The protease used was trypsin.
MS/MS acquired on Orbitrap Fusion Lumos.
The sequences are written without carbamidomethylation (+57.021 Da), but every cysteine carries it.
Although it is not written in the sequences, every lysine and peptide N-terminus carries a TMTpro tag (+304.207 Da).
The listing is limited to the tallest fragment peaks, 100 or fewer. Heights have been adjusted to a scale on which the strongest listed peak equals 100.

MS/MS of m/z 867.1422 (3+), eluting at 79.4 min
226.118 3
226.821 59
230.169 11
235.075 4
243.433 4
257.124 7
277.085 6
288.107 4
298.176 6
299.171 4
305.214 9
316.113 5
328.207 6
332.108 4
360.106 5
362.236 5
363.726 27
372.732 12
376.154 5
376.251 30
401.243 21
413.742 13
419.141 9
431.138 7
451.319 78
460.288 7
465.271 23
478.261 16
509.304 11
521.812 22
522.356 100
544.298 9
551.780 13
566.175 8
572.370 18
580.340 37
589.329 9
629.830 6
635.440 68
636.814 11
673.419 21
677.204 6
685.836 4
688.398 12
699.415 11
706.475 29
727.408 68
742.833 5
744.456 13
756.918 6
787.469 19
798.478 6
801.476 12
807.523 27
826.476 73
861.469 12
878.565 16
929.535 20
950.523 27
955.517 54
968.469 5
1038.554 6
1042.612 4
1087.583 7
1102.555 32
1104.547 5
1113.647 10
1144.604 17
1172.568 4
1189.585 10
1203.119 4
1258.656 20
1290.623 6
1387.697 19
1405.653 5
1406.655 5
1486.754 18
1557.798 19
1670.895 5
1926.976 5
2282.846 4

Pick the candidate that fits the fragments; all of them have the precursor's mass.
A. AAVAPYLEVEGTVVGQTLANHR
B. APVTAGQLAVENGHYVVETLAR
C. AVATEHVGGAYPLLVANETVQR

B. For the b and y ions, the match counts are 1 for A, 23 for B and 1 for C.

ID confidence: very high, 99%
What each peak is: 257.12 (internal AGQ), 298.18 (internal PVT), 299.17 (internal GQL), 305.21 (tag ion), 376.25 (b1), 460.29 (y4), 544.30 (y9++), 572.37 (b3), 589.33 (y5), 629.83 (y11++), 673.42 (b4), 685.84 (y12-NH3++), 688.40 (y6), 744.46 (b5), 787.47 (y7), 801.48 (b6), 861.47 (p-NH3+++), 929.54 (b7), 950.52 (y8), 1042.61 (b8), 1087.58 (y9), 1113.65 (b9), 1144.60 (y10), 1258.66 (y11), 1387.70 (y12), 1486.75 (y13), 1557.80 (y14), 1670.90 (y15), 1926.98 (y18)
Another precursor seems to contribute: GFAFVEM(ox)STDDEAATAIAK (3+), giving 451.32 (y1), 509.30 (b2), 522.36 (y2), 580.34 (b3), 635.44 (y3), 706.48 (y4), 727.41 (b4), 807.52 (y5), 826.48 (b5), 878.57 (y6), 955.52 (b6), 1102.56 (b7), 1189.59 (b8), 1405.65 (b10)